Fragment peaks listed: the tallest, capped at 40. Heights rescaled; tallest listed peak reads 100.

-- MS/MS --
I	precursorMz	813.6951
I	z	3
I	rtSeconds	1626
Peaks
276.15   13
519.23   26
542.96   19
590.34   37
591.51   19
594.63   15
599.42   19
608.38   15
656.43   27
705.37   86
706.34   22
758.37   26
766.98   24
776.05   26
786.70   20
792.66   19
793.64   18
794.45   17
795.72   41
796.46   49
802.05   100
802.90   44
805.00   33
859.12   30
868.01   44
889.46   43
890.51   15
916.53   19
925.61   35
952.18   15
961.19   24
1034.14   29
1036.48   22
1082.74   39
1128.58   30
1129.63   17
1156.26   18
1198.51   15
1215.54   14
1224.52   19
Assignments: y4 = 519.23, y5 +A = 590.34, y6 +D = 705.37, y8 +AL = 889.46, y9 +M[Oxidation] = 1036.48, y11 +ST = 1224.52, y21 2+ = 1156.26, b11 = 1215.54, b11 2+ = 608.38, b14 2+ +STM[Oxidation] = 776.05, b16 2+ +AL = 868.01, b17 2+ +D = 925.61, b18 2+ +A = 961.19, b11-NH3 = 1198.51, b11-H2O 2+ = 599.42, b14-H2O 2+ = 766.98, b16-H2O 2+ = 859.12, b17-H2O 2+ = 916.53, y2 or b2 = 276.15, y20 2+ or b20 2+ = 1082.74, y5 M+1 = 591.51, y6 M+1 = 706.34, y8 M+1 = 890.51
Putative IDs:
1. QFTGC[Carbamidomethyl]HGNAEISTM[Oxidation]ALDANETR (prob. 90%)
Modifications: carbamidomethylation on C5 and oxidation on M14
Formula: C98H155N31O38S2
Calculated mass: 2438.0591 Da
Precursor error: +1.8 ppm
Intensity explained: 55%
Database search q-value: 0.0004
Measured neutral mass: 2438.063 Da

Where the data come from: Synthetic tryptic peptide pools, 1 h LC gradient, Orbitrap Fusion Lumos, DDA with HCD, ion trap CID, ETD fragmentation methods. Conditions of this sample: run type: standard; material: synthetic tryptic peptide pool. Note that fragmentation was by CID. Fragments were measured at unit resolution, so match them within 0.5 m/z. No biological sample was used; the peptides were synthesised.